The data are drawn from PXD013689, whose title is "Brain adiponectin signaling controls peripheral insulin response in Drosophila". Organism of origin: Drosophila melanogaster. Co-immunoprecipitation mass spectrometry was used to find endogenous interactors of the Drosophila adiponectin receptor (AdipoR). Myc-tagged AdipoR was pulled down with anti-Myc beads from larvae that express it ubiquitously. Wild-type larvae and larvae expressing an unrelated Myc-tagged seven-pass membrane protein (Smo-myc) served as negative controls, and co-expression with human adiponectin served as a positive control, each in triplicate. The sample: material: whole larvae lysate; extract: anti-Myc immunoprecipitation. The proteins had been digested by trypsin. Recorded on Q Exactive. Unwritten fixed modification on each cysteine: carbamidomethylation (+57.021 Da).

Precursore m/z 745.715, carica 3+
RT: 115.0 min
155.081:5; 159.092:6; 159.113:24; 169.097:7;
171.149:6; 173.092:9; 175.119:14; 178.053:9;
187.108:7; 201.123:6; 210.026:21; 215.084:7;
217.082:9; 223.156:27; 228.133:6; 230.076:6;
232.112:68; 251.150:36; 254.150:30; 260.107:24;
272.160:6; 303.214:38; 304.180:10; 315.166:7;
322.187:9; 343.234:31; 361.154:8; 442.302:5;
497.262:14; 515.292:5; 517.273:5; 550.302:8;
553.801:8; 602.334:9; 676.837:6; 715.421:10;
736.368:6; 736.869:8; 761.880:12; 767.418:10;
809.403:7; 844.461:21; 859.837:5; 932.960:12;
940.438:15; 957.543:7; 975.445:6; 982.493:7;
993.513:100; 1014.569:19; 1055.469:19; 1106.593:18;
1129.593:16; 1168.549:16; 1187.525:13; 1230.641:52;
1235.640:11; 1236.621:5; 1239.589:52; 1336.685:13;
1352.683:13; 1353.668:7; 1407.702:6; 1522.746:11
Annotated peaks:
| m/z | ion |
|---|---|
| 155.08 | b_2-H2O |
| 173.09 | b_2 |
| 175.12 | y_1 |
| 254.15 | b_3-H2O |
| 272.16 | b_3 |
| 497.26 | y_8²⁺ |
| 517.27 | y_4 |
| 553.80 | y_9²⁺ |
| 761.88 | y_13²⁺ |
| 767.42 | y_6 |
| 932.96 | y_16²⁺ |
| 982.49 | y_17²⁺ |
| 993.51 | y_8 |
| 1106.59 | y_9 |
| 1235.64 | y_10 |
| 1336.69 | y_11 |
| 1522.75 | y_13 |
Call: ATVVDNLDATEIPEHINVER
Posterior probability: 99%
Elemental formula: C95H155N27O35
Bonds covered: 11 of 19
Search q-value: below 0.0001
Protein: Myosin-VIIa (ck, Q9V3Z6)
Taxon: Drosophila melanogaster
Observed mass: 2234.123 Da
Residues the ladder does not order: A1-T2, D5-L7, D8-A9, P13-E14, H15-I16, N17-E19
Probably co-isolated: HLALDMYMPDKR/2 at m/z 745.37, with b_2 251.15, y_2 303.21, b_3 322.19, y_4 515.29, b_5 550.30, y_6 809.40, y_7 940.44, b_8 975.45, y_8 1055.47, y_9 1168.55, b_10 1187.53, y_10 1239.59